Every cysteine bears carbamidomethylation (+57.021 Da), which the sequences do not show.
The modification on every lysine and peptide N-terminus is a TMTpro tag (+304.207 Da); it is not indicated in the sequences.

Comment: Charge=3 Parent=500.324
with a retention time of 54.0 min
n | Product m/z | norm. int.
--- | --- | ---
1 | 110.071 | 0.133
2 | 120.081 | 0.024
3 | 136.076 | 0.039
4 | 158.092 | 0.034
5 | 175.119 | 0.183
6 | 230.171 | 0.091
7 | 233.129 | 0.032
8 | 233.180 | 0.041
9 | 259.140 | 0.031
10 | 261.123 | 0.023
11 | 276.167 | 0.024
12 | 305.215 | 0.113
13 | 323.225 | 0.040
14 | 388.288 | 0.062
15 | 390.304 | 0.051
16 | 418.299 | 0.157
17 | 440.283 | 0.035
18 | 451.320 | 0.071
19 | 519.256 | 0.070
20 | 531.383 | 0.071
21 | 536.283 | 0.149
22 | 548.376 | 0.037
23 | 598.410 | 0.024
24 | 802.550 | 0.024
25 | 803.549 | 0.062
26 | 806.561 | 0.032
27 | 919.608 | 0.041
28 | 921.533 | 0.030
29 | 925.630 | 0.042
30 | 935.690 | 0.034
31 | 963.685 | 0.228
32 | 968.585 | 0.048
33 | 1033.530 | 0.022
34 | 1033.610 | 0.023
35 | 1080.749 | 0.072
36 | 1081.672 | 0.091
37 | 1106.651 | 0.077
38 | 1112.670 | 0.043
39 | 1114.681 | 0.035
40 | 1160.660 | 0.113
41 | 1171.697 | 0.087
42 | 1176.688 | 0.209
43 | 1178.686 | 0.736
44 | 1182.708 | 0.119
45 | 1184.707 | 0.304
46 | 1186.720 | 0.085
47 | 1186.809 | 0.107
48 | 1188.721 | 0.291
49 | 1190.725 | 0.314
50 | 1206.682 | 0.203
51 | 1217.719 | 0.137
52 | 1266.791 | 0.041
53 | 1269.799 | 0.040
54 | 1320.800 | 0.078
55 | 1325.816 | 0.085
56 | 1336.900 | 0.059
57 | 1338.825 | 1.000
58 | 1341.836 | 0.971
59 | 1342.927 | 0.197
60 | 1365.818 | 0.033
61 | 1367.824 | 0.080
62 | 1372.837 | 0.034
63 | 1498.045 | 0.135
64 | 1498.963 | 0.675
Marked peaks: immonium Y at 136.076, y1-NH3 at 158.092, y1 at 175.119, y2-NH3 at 259.140, y2 at 276.167, cleaved tag at 305.215, a1 at 390.304, b1 at 418.299, y4-NH3 at 519.256, b2 at 531.383, y4 at 536.283, a3 at 935.690, b3 at 963.685, y5 at 968.585, y6 at 1081.672, parent at 1498.963
Interpretation: LIKPYTR
Chance of being right: 0.85
Alternatives: n/a
Elemental formula: C58[13C]14H121N13[15N]4O16
Monoisotopic mass: 1497.9528 Da
Matched intensity: 23%
Neutral mass: 1497.950 Da
Stretches of unproven order: P4-Y5

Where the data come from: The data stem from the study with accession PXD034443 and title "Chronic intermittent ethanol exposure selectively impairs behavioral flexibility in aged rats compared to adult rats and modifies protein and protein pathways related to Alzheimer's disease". Species: Rattus norvegicus. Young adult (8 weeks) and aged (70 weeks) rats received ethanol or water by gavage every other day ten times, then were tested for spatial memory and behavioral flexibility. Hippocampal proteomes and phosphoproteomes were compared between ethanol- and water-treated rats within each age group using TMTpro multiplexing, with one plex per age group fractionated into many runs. Conditions of this sample: material: hippocampus; time: young adult (8 weeks old at start); tmt mix: ethanol gavage and water gavage rats; fraction: 2. Peptides were generated by digestion with trypsin. The instrument was Q Exactive HF.